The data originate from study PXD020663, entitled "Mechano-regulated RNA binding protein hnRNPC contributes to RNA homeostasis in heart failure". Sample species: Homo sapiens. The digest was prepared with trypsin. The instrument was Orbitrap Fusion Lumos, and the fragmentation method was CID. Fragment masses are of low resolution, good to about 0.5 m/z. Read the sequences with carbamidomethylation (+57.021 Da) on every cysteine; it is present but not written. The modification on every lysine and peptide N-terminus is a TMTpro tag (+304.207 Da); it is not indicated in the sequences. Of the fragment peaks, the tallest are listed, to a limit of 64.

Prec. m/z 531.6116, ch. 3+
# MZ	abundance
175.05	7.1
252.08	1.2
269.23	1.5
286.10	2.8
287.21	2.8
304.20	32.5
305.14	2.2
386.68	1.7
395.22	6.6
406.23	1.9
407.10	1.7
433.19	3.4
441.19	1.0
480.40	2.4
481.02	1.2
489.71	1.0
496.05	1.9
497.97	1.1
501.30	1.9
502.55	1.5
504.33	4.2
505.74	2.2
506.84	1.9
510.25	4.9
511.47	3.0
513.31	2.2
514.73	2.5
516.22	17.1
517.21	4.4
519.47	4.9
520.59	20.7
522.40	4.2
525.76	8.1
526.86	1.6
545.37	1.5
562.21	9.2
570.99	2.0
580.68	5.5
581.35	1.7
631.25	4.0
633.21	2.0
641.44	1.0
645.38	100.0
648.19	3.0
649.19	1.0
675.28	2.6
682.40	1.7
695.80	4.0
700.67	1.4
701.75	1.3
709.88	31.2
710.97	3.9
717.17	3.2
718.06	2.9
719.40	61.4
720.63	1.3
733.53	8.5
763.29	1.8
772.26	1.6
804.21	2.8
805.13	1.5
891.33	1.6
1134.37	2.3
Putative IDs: {"QELEREAEER": 0.99}
PTMs: only the fixed ones; Calculated monoisotopic mass: 1591.8127 Da; Precursor mass error: +0.2 ppm; Intensity explained: 53%; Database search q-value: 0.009; Protein: Troponin I, cardiac muscle (TNNI3, P19429); Location: 59-68; Protein's organism: Homo sapiens; Precursor neutral mass: 1591.813 Da; Residues the ladder does not order: Q1-E2, R5-E6, A7-E8
Assignments:
175.05 → y1+
286.10 → y2-H2O+
304.20 → y2+
395.22 → y6++
504.33 → y4+
516.22 → y8++
525.76 → prec-H2O+++
562.21 → b2+
645.38 → b8++
675.28 → b3+
709.88 → b9++
804.21 → b4+
805.13 → b4+ isotope